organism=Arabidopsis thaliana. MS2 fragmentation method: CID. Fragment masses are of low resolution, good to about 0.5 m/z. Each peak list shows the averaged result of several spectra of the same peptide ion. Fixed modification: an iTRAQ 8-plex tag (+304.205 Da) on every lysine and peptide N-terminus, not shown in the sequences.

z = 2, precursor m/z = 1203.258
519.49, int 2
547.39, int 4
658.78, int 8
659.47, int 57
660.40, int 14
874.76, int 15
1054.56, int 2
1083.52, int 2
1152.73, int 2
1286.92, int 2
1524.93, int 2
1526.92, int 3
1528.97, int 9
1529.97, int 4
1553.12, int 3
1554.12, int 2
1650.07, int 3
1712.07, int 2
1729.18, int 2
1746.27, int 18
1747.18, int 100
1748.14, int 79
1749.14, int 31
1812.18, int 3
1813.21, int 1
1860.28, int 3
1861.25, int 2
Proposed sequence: AGLIPPKPMVVVGSK (high)
Mods: only the fixed ones | Formula: C90[13C]21H193N26[15N]3O26S | Calculated monoisotopic mass: 2404.5008 Da | Backbone bonds with an ion: 5 of 14 | Protein's organism: Arabidopsis thaliana | Stretches of unproven order: A1-L3, K7-V11, V12-K15
Ion assignments: 659.47 = b4+; 660.40 = b4+ iso1; 1553.12 = y9+; 1554.12 = y9+ iso1; 1650.07 = y10+; 1712.07 = b11+; 1729.18 = y11-H2O+; 1747.18 = y11+; 1748.14 = y11+ iso1; 1860.28 = y12+; 1861.25 = y12+ iso1